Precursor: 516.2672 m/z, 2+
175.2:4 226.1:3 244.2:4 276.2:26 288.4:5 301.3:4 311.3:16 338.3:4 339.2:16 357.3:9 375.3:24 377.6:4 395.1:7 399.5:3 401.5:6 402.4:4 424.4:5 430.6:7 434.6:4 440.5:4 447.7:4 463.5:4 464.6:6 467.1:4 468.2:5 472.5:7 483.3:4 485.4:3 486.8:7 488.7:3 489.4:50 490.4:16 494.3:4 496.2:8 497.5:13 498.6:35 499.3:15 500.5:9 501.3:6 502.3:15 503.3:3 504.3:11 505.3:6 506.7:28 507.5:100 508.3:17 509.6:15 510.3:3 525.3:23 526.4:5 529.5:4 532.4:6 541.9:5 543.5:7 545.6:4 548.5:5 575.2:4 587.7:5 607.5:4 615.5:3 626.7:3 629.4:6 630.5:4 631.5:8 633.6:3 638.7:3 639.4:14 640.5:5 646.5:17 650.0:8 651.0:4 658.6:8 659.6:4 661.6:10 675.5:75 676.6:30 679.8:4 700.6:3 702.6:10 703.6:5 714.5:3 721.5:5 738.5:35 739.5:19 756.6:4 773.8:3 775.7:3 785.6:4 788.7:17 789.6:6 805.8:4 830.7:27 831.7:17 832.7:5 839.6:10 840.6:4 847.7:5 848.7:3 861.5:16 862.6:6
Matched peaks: y1 = 175.2, y2 = 276.2, y3 = 375.3, y4 = 489.4, y5 = 675.5, y6 = 788.7, b2 = 244.2, b3 = 357.3, b2-18 = 226.1, b3-18 = 339.2, b4-18 = 525.3, b5-18 = 639.4, b6-18 = 738.5, precursor-18^2 = 507.5, y4 isotope = 490.4, b5-18 isotope = 640.5, y5 isotope = 676.6, y6 isotope = 789.6
ID: ENIWNVTR 0.99
Modifications: none; Chemical formula: C45H70N14O14; Theoretical neutral mass: 1030.5196 Da; Share of listed intensity explained: 43%; Bond coverage: 6 of 7; Measured neutral mass: 1030.520 Da

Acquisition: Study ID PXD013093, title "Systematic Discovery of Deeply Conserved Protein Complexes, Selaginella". Species sampled: Selaginella moellendorffii. Recorded for this sample: run type: fraction series; material: green tissue; extract: native protein extract, size exclusion chromatography; fraction: SEC fraction 12. Proteins were cut into peptides with trypsin. Which instrument? Orbitrap Fusion Lumos. Fragment masses are of low resolution, good to about 0.5 m/z.